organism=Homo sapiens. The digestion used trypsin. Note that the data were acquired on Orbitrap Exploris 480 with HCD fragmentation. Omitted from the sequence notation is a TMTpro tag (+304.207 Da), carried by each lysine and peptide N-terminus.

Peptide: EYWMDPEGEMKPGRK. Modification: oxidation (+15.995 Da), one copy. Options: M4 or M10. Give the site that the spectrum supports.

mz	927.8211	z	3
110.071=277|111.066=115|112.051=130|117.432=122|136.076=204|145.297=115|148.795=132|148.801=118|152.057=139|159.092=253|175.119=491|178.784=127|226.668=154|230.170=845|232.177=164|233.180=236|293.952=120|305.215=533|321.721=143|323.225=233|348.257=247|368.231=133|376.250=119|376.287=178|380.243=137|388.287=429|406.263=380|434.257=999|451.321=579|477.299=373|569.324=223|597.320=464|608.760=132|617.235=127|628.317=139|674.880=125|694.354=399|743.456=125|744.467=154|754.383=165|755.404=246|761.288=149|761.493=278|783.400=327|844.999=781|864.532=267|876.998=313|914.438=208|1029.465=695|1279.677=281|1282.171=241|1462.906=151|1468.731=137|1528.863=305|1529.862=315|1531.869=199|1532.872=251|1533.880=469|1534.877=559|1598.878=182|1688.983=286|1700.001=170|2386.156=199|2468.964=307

It is M10, and not M4, that fits y10++ at 876.998, b4 at 914.438 and b5 at 1029.465. The modification is located at M10, i.e. EYWMDPEGEM(+15.99)KPGRK.

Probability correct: 99%
Identified fragments: 451.321 is y1, 761.493 is y4, 876.998 is y10++, 434.257 is b1, 597.320 is b2, 783.400 is b3, 914.438 is b4, 1029.465 is b5, 744.467 is y4-NH3, 1462.906 is y8-CH4SO, 1688.983 is y10-CH4SO, 844.999 is y10-CH4SO++, 406.263 is a1, 569.324 is a2, 755.404 is a3, 136.076 is immonium Y, 159.092 is immonium W, 305.215 is intact tag